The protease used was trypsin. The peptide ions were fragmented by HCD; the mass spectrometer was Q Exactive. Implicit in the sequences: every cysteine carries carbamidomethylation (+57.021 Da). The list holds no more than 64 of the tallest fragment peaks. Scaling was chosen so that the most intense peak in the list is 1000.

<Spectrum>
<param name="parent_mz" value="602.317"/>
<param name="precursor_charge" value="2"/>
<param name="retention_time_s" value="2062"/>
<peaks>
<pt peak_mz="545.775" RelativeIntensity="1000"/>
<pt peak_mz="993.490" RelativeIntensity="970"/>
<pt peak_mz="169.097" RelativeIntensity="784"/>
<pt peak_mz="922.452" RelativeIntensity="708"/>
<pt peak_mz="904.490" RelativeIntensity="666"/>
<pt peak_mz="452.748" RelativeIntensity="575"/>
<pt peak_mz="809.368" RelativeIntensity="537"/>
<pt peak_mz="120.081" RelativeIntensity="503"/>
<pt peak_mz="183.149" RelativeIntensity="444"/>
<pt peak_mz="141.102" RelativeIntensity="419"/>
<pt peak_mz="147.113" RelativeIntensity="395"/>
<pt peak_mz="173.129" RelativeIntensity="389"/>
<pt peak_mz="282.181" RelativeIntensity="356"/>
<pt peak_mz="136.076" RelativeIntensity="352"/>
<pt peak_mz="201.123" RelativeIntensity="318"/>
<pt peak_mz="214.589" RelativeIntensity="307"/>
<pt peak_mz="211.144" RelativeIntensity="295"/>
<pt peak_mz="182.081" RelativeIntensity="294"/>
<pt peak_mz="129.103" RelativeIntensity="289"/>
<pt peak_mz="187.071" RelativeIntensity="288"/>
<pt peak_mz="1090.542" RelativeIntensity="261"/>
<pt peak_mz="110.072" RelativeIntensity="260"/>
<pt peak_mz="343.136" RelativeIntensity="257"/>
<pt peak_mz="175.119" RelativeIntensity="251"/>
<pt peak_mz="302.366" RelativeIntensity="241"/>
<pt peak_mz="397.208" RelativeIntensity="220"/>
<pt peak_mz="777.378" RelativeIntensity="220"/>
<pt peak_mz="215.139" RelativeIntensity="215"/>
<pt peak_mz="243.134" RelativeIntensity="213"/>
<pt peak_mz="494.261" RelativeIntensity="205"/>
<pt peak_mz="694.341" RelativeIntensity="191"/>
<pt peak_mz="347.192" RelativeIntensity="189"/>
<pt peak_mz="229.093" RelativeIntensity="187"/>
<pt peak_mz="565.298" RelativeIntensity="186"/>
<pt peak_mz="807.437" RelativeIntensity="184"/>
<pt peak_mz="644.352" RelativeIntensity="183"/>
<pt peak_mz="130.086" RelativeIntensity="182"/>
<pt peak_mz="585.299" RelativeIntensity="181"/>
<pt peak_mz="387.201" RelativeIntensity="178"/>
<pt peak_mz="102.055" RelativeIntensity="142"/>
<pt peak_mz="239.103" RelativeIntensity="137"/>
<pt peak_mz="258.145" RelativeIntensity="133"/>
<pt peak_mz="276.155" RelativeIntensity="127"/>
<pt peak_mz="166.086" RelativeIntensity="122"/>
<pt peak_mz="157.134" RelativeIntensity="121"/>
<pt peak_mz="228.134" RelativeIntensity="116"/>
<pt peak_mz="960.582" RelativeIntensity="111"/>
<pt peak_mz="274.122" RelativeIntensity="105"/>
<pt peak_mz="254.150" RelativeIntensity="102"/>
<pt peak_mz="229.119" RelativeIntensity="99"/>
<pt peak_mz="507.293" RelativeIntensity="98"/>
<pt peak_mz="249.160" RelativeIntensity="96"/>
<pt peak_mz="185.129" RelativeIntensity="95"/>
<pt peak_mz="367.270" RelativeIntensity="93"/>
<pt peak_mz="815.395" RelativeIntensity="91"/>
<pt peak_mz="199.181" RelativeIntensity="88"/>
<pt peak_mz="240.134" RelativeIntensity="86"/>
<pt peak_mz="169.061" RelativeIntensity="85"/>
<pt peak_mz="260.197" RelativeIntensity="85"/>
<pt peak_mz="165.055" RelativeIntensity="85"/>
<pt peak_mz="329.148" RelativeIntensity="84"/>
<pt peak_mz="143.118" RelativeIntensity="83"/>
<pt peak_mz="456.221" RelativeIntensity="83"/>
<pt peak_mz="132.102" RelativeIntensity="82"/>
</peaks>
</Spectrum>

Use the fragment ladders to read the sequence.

Neutral mass 1202.619 Da (precursor m/z 602.317, 2+).

Reading the y ions from the C-terminus, with water plus a proton (19.018) as the start:
y1 147.113: +128.095 = K
y2 276.155: +129.042 = E
y3 347.192: +71.037 = A
y4 494.261: +147.069 = F
y5 565.298: +71.037 = A
y6 694.341: +129.043 = E
y7 809.368: +115.027 = D
y8 922.452: +113.084 = L/I
y9 993.490: +71.038 = A
y10 1090.542: +97.052 = P
Mass difference, last y ion to MH+: 113.08 = L/I

From the N-terminus, the b series, with one proton (1.007) as its origin:
b2 211.144: +210.137 = possibly L/I + P
b3 282.181: +71.037 = A

The matched peptide reads LPALDEAFAEK and has a calculated mass of 1202.618 Da. The masses do not tell L from I, so that choice is not read from the ladders.

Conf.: confident
Fragment matches:
mz,ion
102.055,immonium E
120.081,immonium F
129.103,y1-H2O
130.086,y1-NH3
141.102,int PA-CO
147.113,y1
157.134,int AL-CO
169.097,int PA
183.149,a2
185.129,int AL
201.123,int LD-CO
211.144,b2
229.119,int LD
258.145,y2-H2O
276.155,y2
282.181,b3
347.192,y3
397.208,int PALD
494.261,y4
545.775,y10++
565.298,y5
694.341,y6
809.368,y7
922.452,y8
993.490,y9
1090.542,y10